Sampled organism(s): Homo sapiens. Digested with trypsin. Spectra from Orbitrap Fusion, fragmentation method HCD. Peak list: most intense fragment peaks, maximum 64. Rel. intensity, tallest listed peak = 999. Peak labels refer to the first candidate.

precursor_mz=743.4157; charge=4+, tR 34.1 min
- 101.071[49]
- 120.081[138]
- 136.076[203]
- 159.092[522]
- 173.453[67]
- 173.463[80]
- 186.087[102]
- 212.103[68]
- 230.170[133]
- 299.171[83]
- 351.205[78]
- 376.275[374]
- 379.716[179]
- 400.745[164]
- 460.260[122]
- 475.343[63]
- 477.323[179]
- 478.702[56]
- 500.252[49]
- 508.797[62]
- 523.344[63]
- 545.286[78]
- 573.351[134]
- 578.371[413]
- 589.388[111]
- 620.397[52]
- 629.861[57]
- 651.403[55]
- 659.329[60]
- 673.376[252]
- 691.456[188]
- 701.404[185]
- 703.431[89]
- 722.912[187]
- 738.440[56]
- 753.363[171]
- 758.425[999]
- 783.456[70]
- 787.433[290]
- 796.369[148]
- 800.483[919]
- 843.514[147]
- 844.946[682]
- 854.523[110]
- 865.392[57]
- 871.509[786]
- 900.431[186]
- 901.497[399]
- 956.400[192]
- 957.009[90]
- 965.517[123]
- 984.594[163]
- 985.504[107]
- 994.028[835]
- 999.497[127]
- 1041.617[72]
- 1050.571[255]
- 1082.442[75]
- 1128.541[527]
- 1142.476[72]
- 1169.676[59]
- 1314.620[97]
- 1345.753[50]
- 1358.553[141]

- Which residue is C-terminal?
  Arginine, symbol R.

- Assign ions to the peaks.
  * 101.071 = imm. Q
* 186.087 = int(QG)
* 212.103 = int(NP)
* 230.170 = cleaved tag
* 299.171 = int(LQG)
* 460.260 = b2
* 508.797 = y6 2+
* 545.286 = y4
* 573.351 = b3
* 629.861 = y8 2+
* 659.329 = y5
* 673.376 = y9 2+
* 701.404 = b4
* 722.912 = y10 2+
* 758.425 = b5
* 787.433 = y11 2+
* 843.514 = a6
* 844.946 = y12 2+
* 871.509 = b6
* 901.497 = y13 2+
* 957.009 = y14-NH3 2+
* 965.517 = y14 2+
* 984.594 = b7
* 994.028 = y15 2+
* 1041.617 = b8
* 1050.571 = y16 2+
* 1169.676 = b9
* 1345.753 = y9

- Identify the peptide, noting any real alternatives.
  (+229.16)-TELQGLIGQLDEVSLEK(+229.16)NPC(+57.02)IR, 0.99

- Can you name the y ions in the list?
  y4, y5, y6, y8, y9, y10, y11, y12, y13, y14, y15 and y16.